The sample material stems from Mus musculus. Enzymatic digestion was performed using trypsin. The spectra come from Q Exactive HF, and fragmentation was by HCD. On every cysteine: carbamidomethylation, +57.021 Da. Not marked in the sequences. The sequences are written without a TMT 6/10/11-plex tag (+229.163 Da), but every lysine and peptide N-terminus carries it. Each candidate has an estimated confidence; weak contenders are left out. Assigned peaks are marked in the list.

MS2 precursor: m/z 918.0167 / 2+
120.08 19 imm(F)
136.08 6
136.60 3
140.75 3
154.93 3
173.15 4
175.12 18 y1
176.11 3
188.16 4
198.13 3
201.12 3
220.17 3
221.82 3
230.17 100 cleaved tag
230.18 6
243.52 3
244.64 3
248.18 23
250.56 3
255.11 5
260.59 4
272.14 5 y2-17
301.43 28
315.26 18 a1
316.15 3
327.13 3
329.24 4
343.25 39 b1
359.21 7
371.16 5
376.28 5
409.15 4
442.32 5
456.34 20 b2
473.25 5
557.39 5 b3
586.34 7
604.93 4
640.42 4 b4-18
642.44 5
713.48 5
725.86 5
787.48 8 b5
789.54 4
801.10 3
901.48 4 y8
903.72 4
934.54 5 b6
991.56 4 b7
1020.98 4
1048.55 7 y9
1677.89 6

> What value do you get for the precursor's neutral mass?
The calculation (m/z − 1.00728) × 2 returns 1834.019 Da.

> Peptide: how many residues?
Its length is 14 residues.

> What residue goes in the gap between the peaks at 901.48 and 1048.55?
The gap equals 147.07 and corresponds to phenylalanine (F), which has a residue mass of 147.07.

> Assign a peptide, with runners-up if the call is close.
LLTTEFGQSININR
Match probability: 99%